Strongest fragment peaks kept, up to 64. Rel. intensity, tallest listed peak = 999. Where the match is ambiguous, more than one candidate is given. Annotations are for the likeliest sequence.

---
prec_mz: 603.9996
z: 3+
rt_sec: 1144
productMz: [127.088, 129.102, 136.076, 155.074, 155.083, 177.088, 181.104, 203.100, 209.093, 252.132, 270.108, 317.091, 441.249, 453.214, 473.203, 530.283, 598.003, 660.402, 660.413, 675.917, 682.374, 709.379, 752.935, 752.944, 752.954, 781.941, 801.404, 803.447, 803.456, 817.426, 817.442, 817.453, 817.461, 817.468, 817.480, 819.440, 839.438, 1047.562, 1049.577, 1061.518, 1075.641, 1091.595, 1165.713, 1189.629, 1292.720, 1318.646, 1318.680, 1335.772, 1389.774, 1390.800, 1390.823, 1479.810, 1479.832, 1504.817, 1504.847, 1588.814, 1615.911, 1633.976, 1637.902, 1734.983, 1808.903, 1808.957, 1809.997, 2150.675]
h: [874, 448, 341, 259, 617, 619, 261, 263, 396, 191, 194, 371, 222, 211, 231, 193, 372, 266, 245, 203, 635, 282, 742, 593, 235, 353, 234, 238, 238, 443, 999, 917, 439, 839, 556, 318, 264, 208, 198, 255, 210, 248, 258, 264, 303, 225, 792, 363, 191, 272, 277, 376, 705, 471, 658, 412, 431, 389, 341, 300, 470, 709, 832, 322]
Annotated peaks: a2 = 127.088, b2 = 155.083, y2 = 177.088, b3 = 252.132, internal PGTGK = 441.249, y5-H2O = 473.203, precursor-H2O^3 = 598.003, b14^2 = 660.402, b16^2 = 752.935, y8 = 817.426, b17^2 = 817.453, y17-H2O^2 = 819.440, b15 = 1390.823, b16 = 1504.847, b17-H2O = 1615.911, y17-H2O = 1637.902, b18 = 1734.983, precursor = 1809.997
Leading candidate: GPPGTGKTLIARAVANETG, probability 90%
Modifications: none | Calculated monoisotopic mass: 1808.9745 Da | Precursor error: +1.4 ppm | Matched intensity: 34% | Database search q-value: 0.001 | From protein: Transitional endoplasmic reticulum ATPase (VCP, P55072) | Protein positions: 245-263

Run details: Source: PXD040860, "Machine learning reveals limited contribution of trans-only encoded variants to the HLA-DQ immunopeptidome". Material from Homo sapiens was analysed. Experimental condition: run type: fraction series; strain: IHW09043; material: HLA-homozygous B lymphoblastoid cells; medium: RPMI with 15% fetal bovine serum and sodium pyruvate; extract: HLA-DQ-bound peptides (SPVL3 antibody affinity eluate); fraction: RP-HPLC fraction 20. Proteolytic digestion was not part of the sample preparation. The spectra were recorded on TripleTOF 5600.